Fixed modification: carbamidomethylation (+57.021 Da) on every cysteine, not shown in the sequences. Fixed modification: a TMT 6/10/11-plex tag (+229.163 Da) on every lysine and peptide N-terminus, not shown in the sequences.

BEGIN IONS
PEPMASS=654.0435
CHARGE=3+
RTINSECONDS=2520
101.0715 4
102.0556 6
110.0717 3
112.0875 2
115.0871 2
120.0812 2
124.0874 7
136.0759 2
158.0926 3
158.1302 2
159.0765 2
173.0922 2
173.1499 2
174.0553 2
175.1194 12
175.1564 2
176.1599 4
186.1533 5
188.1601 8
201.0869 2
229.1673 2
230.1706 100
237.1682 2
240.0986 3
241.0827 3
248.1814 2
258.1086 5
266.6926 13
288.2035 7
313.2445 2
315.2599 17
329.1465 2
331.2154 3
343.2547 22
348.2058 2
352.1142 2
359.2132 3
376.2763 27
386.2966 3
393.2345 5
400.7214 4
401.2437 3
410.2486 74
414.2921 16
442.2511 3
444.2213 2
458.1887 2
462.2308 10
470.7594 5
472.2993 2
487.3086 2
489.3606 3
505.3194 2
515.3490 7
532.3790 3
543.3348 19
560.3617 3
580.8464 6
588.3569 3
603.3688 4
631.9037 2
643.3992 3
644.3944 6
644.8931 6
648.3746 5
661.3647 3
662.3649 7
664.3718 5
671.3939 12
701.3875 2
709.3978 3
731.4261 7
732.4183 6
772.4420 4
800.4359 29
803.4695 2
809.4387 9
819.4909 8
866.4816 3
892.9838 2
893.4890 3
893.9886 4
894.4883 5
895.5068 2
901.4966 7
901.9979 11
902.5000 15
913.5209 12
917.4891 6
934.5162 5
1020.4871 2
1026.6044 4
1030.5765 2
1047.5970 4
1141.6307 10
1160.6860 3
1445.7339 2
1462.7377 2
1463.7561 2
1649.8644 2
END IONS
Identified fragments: 230.1706 tag ion, 800.4359 b5, 343.2547 b1, 315.2599 a1, 414.2921 b2, 671.3939 b4, 175.1194 y1, 809.4387 y11++, 580.8464 y7++, 102.0556 E immonium, 648.3746 precursor-NH3+++, 772.4420 a5, 101.0715 Q immonium, 158.0926 y1-NH3, 588.3569 int TEK, 643.3992 a4, 1160.6860 y7, 386.2966 a2, 329.1465 int AQE, 458.1887 int AQEE, 112.0875 R-NH3 immonium, 701.3875 y9-NH3++
ID: LAQEEETEKLRR (0.85); LAEQEETEKLRR (0.05)
The order of two neighbouring residues is in doubt.
Modifications: only the fixed ones
Theoretical neutral mass: 1959.1155 Da
Bonds covered: 5 of 11
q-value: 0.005
Protein: Ankyrin repeat domain-containing protein 2 (Ankrd2, Q9WV06)
Protein's organism: Mus musculus

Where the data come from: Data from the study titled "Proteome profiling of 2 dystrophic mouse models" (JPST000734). Taxonomy: Mus musculus. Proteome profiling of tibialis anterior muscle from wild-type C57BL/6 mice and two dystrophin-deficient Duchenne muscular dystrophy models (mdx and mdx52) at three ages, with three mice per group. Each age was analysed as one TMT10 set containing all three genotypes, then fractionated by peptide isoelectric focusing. Conditions of this sample: strain: C57BL/6 background; material: tibialis anterior muscle; health: mixed: healthy and Duchenne muscular dystrophy models; multiplexed genotypes: wild type, mdx, mdx52 (3 mice each); fraction: IEF fraction 42. Protease: trypsin. Spectra were acquired by HCD fragmentation; the instrument was Q Exactive.